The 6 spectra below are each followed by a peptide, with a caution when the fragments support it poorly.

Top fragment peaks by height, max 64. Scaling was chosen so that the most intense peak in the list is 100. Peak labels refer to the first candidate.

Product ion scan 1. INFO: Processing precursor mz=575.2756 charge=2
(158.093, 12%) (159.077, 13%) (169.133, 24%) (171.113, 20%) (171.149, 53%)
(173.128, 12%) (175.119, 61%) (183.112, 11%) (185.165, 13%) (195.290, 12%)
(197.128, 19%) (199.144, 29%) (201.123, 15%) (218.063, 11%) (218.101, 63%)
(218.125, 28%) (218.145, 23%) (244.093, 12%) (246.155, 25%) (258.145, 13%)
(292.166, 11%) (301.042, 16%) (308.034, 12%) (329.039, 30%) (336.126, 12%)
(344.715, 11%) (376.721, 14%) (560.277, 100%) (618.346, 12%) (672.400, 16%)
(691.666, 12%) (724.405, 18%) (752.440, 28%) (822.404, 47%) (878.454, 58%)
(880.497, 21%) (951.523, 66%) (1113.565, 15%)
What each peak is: none made
Leading candidate: unidentified
Measured neutral mass: 1148.537 Da

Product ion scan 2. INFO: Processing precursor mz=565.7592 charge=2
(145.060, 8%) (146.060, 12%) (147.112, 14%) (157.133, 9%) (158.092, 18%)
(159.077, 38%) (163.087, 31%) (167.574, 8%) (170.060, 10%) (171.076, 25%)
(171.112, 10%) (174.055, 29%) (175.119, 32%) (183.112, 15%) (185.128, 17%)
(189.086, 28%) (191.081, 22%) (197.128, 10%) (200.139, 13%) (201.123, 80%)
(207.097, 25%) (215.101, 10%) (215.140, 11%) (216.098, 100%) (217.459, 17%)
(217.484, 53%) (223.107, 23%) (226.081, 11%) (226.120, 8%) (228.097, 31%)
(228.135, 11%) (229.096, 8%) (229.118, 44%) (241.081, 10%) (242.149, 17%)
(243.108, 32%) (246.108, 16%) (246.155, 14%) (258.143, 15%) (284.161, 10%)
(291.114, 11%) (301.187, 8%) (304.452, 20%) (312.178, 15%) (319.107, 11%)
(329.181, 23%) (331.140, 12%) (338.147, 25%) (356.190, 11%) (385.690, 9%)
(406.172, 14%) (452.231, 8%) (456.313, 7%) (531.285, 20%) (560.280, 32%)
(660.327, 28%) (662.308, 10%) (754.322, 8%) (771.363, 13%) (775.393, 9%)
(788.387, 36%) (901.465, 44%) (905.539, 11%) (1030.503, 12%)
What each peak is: none made
Leading candidate: no confident match
Measured neutral mass: 1129.504 Da

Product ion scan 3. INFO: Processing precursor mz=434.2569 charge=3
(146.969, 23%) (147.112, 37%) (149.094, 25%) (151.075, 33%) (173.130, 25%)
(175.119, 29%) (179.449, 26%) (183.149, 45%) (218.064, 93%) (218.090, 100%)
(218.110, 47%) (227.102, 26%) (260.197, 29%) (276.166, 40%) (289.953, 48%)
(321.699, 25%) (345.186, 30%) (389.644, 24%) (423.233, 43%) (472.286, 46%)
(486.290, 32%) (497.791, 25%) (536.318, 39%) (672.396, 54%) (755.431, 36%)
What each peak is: none made
Leading candidate: no peptide assigned
Measured neutral mass: 1299.749 Da

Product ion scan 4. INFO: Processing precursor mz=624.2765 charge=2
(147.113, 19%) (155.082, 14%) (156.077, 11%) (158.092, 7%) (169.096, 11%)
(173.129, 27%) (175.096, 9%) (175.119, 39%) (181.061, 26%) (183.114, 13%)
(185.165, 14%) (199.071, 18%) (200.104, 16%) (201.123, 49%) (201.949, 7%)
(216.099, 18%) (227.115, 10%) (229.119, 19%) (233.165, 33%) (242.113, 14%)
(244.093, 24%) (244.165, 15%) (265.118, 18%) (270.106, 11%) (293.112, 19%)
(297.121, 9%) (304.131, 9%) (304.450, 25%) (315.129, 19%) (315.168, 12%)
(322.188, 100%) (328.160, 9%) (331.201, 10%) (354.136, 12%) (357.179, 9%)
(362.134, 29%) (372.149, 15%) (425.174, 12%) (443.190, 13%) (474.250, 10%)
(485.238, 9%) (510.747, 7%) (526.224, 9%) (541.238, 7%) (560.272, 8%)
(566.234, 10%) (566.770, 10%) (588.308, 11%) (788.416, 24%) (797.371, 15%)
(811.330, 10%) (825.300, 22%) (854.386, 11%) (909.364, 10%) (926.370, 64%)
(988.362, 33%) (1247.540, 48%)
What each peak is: none made
Leading candidate: unassigned
Measured neutral mass: 1246.538 Da

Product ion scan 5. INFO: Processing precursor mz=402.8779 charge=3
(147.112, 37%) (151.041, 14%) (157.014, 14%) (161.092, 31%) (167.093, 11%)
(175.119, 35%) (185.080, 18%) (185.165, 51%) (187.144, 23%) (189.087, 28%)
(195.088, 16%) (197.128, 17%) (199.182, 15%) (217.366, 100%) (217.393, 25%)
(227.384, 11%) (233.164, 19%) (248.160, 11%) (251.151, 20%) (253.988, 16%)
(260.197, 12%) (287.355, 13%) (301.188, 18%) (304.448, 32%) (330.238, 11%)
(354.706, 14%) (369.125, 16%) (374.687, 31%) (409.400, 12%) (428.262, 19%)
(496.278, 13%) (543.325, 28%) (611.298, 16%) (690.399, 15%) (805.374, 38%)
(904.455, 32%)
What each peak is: none made
Leading candidate: unknown
Measured neutral mass: 1205.612 Da

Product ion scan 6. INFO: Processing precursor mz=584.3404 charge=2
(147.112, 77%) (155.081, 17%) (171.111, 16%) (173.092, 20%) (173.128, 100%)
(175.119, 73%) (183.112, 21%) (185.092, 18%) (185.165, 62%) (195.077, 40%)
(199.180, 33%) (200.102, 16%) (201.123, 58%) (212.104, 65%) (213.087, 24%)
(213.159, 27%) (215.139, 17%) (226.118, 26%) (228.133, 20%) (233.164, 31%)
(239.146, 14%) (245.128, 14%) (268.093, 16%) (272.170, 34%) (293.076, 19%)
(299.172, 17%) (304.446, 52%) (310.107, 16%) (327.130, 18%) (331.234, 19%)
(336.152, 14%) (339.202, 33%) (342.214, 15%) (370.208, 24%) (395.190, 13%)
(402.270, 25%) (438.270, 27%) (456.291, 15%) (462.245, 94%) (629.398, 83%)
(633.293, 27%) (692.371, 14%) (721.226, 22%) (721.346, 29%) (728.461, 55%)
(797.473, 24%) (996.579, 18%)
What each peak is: none made
Leading candidate: unidentified
Measured neutral mass: 1166.666 Da

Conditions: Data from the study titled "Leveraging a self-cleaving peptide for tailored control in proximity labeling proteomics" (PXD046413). The sample derives from Homo sapiens. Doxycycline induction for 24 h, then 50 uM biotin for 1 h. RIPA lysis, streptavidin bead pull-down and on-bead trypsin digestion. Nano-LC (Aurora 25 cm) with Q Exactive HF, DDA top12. The protein sample was treated with trypsin for digestion. Which instrument? Q Exactive HF. The software merged each recognised isotope cluster into one peak at charge 1.